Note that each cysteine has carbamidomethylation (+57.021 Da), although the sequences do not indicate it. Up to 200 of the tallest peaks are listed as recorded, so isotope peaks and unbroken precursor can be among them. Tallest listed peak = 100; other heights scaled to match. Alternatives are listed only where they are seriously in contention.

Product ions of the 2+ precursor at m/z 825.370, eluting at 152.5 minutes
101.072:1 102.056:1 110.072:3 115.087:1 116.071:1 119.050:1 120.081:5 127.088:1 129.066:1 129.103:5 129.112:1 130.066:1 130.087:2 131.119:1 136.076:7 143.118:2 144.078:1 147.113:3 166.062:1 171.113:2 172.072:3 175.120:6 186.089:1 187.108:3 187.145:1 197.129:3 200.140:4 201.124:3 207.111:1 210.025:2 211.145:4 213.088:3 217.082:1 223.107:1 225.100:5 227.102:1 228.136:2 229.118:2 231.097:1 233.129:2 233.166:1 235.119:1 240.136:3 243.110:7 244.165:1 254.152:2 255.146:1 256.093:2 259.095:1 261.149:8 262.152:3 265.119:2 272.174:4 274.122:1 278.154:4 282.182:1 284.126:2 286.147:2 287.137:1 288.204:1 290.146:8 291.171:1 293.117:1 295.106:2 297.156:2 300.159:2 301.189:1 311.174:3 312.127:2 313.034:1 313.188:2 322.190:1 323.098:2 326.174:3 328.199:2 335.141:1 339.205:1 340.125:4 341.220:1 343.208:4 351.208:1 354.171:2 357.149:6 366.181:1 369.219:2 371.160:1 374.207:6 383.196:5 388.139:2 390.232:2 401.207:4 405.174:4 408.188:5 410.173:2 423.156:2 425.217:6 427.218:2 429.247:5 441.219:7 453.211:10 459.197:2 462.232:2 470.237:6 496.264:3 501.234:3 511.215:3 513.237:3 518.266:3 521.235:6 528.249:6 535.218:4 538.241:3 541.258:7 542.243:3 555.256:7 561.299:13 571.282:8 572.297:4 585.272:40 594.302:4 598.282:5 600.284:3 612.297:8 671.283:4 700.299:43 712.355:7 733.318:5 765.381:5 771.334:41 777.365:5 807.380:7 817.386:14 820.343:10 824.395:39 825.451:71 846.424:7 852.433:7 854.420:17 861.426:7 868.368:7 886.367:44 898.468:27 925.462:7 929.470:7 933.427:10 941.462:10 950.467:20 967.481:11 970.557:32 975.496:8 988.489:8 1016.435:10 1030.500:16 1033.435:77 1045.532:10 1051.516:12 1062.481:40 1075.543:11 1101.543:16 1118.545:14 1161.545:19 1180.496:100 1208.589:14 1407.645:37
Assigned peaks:
  147.113 y1
  278.154 y2
  441.219 y3
  528.249 y4
  585.272 y5
  700.299 y6
  771.334 y7
  886.367 y8
  1033.435 y9
  1180.496 y10
  1407.645 y12
  172.072 b2
  243.110 b3
  357.149 b4
  470.237 b5
  129.103 y1-H2O
  130.087 y1-NH3
  225.100 b3-H2O
  340.125 b4-NH3
  453.211 b5-NH3
  600.284 b6-NH3
  144.078 a2
  101.072 int GA-CO
  129.066 int GA
  186.089 int AN
  200.140 int NL-CO
  228.136 int NL
  410.173 int FFD
  120.081 Imm-F
  136.076 Imm-Y
Call: NGANLFFDAN[+0.9840]GSYMK (firm)
Modifications: deamidation on N10
Monoisotopic mass: 1648.7192 Da
Explained intensity: 38%
Bonds covered: 13 of 14
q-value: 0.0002
Source protein: Lengsin (BN1205_020740, B6KDM7)
Neutral mass: 1648.725 Da

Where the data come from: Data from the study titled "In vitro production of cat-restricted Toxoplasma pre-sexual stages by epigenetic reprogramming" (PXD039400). Species in the dataset: Homo sapiens and Toxoplasma gondii RH. Conditions of this sample: strain: RH AP2XII-1 mAID / AP2XI-2 mAID; material: infected human foreskin fibroblast cells; genotype: AP2XII-1 and AP2XI-2 conditional double knockdown (auxin-inducible degron); treatment: indole-3-acetic acid (AP2 depletion); time: 48 h; medium: DMEM with 10% fetal bovine serum. The digestion used trypsin. Acquisition was done on Q Exactive HF.